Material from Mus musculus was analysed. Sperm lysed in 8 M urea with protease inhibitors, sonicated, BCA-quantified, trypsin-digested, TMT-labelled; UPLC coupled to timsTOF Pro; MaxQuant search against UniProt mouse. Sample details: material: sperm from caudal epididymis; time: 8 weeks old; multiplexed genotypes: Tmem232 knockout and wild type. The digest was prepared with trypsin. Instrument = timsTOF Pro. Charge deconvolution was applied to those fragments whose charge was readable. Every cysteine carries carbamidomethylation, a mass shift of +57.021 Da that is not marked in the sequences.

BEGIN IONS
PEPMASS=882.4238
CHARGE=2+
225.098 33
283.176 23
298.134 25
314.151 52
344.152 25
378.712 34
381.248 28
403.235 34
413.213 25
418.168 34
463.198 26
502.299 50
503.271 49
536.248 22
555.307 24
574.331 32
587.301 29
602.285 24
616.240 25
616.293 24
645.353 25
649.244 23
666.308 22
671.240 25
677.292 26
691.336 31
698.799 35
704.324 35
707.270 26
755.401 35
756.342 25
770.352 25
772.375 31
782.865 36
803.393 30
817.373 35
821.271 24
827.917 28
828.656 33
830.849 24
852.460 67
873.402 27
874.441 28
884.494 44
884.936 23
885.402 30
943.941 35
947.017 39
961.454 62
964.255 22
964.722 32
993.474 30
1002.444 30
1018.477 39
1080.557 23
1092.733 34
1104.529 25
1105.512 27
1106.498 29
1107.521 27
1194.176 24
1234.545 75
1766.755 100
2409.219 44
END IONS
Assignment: VLSMVESGLSEEEAQR 80%; else other 20%
Ion assignments: 803.393: b8 | 961.454: y8 | 1018.477: y9 | 1105.512: y10 | 1234.545: y11